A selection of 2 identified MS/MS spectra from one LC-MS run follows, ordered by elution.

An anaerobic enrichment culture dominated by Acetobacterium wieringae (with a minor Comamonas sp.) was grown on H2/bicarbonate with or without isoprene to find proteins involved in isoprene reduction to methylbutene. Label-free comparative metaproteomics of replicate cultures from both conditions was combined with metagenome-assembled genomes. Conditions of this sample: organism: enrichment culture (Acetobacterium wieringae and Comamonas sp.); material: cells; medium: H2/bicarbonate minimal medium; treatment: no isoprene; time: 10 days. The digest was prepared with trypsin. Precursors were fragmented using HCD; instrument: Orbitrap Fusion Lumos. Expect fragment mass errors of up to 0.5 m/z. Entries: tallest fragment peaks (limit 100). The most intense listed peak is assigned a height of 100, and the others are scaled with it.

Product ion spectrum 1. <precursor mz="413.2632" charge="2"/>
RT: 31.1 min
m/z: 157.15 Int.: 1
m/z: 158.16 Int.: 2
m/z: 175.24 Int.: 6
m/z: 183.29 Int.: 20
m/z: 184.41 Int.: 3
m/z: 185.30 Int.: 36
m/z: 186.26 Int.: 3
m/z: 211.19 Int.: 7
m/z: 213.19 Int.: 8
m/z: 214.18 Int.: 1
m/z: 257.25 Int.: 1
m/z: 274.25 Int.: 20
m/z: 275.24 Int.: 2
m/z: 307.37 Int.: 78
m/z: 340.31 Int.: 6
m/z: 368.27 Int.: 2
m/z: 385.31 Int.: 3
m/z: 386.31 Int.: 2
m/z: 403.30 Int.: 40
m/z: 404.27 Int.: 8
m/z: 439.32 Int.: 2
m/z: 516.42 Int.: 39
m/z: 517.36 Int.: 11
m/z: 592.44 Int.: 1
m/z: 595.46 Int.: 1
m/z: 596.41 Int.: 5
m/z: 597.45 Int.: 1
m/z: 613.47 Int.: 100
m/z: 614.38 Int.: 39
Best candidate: LVPIEVR - high, 95%
What each peak is:
| m/z | ion |
|---|---|
| 613.47 | y5 |
| 307.37 | y5 2+ |
| 403.30 | y3 |
| 516.42 | y4 |
| 614.38 | y5 iso1 |
| 185.30 | a2 |
| 274.25 | y2 |
| 517.36 | y4 iso1 |
| 213.19 | b2 |
| 175.24 | y1 |
| 596.41 | y5-NH3 |
| 385.31 | y3-H2O |
| 597.45 | y5-NH3 iso1 |

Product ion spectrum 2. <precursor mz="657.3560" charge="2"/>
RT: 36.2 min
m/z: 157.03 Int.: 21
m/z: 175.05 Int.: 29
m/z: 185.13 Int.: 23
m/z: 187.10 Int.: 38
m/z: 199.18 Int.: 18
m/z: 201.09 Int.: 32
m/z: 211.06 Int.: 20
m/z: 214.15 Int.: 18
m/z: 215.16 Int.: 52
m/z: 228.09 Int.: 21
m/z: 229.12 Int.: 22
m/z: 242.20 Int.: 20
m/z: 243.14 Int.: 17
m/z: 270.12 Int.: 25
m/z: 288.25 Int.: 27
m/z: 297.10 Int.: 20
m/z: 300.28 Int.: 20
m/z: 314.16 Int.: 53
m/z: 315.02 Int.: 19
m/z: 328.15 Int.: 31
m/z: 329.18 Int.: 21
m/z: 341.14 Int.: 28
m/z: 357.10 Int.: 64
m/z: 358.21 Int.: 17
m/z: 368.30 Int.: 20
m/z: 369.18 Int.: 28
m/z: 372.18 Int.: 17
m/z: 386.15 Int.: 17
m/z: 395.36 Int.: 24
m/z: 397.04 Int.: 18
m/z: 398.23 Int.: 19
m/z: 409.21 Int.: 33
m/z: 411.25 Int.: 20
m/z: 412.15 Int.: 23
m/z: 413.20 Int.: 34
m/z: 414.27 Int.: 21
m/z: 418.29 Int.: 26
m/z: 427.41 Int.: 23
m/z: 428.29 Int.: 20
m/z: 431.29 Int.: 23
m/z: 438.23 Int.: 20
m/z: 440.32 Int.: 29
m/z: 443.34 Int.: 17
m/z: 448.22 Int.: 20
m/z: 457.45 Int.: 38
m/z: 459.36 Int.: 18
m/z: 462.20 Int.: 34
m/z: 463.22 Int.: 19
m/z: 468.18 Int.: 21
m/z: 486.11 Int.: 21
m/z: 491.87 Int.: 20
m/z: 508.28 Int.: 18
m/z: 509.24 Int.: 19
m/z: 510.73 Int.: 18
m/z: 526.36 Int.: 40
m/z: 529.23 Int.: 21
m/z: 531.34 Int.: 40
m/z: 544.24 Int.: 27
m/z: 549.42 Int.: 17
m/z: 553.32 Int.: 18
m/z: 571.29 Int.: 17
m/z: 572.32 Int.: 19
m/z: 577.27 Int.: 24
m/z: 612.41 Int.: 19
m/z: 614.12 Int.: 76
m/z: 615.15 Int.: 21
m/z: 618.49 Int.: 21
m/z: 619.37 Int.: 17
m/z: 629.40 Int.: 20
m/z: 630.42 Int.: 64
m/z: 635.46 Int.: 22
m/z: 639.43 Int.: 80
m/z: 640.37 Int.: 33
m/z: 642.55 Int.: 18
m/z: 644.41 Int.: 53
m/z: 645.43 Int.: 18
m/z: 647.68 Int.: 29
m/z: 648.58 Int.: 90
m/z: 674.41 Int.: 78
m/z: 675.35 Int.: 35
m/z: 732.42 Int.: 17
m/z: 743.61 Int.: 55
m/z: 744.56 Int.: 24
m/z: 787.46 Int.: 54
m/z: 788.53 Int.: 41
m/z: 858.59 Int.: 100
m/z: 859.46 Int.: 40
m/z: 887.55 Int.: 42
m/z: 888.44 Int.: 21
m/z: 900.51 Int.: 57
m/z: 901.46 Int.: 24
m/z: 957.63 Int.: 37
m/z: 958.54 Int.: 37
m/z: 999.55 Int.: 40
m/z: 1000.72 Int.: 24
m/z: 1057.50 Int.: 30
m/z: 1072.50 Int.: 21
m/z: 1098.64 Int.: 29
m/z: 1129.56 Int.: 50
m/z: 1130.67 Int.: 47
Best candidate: SPGDVDVLLAATR - very high, 99%
What each peak is:
| m/z | ion |
|---|---|
| 858.59 | y8 |
| 648.58 | p-H2O 2+ |
| 614.12 | y12 2+ |
| 357.10 | b4 |
| 743.61 | y7 |
| 644.41 | y6 |
| 1129.56 | y11 |
| 859.46 | y8 iso1 |
| 531.34 | y5 |
| 957.63 | y9 |
| 175.05 | y1 |
| 418.29 | y4 |
| 744.56 | y7 iso1 |
| 185.13 | b2 |
| 1072.50 | y10 |
| 157.03 | a2 or y1-H2O |
| 438.23 | b5-H2O |
| 242.20 | b3 |
| 645.43 | y6 iso1 |
| 553.32 | b6-H2O |
| 214.15 | a3 |
| 571.29 | b6 |
| 358.21 | b4 iso1 |